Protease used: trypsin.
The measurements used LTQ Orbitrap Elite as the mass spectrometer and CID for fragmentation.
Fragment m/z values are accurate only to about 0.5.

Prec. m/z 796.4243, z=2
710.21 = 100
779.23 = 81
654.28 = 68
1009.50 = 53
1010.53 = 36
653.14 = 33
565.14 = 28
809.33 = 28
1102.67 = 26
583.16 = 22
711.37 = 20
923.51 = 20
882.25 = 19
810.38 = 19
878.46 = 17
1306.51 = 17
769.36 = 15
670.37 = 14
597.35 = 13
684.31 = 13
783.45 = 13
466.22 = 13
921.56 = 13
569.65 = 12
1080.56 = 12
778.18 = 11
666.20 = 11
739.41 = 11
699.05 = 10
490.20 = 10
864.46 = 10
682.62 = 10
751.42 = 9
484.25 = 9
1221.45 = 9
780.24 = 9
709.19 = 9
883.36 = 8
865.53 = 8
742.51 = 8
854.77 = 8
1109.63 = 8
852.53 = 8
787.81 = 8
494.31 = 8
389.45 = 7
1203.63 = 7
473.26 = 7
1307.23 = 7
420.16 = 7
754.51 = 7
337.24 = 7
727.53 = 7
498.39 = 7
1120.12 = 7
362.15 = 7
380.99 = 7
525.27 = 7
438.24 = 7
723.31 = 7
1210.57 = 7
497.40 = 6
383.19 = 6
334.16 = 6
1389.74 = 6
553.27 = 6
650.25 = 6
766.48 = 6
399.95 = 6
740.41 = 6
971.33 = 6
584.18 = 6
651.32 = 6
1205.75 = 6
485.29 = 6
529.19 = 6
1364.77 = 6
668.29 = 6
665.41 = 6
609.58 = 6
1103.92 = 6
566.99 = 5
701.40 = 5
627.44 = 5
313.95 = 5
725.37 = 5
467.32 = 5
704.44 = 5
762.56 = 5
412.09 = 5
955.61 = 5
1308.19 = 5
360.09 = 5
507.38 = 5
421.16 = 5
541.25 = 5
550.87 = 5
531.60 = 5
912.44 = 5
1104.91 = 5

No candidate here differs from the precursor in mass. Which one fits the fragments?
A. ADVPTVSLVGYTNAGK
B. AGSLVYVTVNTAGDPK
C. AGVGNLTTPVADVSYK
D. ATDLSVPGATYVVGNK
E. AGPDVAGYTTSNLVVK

Answer: A (ADVPTVSLVGYTNAGK). Ion types: b and y; matched: 16 for A, 1 for B, 9 for C, 6 for D and 2 for E.

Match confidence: 0.99
Fragment ions: 383.19 is b4, 466.22 is b5-H2O, 467.32 is b5-H2O M+1, 484.25 is b5, 490.20 is y5, 565.14 is b6-H2O, 583.16 is b6, 584.18 is b6 M+1, 653.14 is y6, 654.28 is y13²⁺, 670.37 is b7, 710.21 is y7, 711.37 is y7 M+1, 783.45 is b8, 809.33 is y8, 810.38 is y8 M+1, 864.46 is b9-H2O, 882.25 is b9, 883.36 is b9 M+1, 921.56 is b10-H2O, 1009.50 is y10, 1010.53 is y10 M+1, 1102.67 is b11, 1203.63 is b12, 1306.51 is y13